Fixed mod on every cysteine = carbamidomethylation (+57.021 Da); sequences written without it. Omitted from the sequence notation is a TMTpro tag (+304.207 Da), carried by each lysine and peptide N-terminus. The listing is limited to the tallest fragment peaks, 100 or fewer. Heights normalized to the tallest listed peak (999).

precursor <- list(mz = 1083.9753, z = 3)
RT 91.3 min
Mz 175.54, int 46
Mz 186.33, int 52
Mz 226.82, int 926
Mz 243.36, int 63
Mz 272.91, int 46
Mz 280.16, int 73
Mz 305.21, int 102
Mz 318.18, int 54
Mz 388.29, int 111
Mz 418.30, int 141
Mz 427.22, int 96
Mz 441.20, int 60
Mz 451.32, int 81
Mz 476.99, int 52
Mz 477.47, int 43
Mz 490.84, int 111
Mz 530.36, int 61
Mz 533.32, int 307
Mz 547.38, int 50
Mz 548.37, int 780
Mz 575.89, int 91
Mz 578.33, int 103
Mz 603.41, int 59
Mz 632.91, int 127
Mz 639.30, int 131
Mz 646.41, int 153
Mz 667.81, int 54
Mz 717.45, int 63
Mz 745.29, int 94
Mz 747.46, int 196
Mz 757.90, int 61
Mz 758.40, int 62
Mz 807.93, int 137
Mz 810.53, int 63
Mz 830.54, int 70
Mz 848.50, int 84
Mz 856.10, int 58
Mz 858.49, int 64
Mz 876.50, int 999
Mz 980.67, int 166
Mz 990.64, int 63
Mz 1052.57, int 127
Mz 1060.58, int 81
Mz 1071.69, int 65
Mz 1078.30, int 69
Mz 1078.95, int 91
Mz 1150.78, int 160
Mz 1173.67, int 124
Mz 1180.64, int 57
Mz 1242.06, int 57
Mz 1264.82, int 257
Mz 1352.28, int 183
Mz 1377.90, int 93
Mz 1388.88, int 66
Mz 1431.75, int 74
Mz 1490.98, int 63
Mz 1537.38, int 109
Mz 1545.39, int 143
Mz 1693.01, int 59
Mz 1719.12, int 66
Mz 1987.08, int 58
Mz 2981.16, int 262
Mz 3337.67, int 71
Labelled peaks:
451.32  y1 +K
548.37  y2 +P
980.67  y3 +K
490.84  y3++
547.38  y4++ +L
1150.78  y5 +G
575.89  y5++
1264.82  y6 +N
632.91  y6++
1377.90  y7 +I
1490.98  y8 +I
418.30  b1 +I
533.32  b2 +D
646.41  b3 +I
747.46  b4 +T
876.50  b5 +E
1060.58  b7 +PS
1173.67  b8 +I
1431.75  b10 +EE
530.36  y2-H2O
858.49  b5-H2O
848.50  a5
1078.30  prec-NH3+++
427.22  internal-EPSI
603.41  internal-GLK
717.45  internal-NGLK
305.21  tag ion
Best match: IDITEPSIEETVQIINGLKPK (prob. 0.99)
Modifications: only the fixed ones | Chemical formula: C128[13C]21H252N28[15N]6O44 | Monoisotopic mass: 3248.9053 Da | Cleavages seen: 16 of 20 | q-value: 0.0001 | Precursor neutral mass: 3248.904 Da | Order taken from the database: P6-S7, T11-Q13

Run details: The digestion used trypsin. The measurements were made on Orbitrap Fusion Lumos.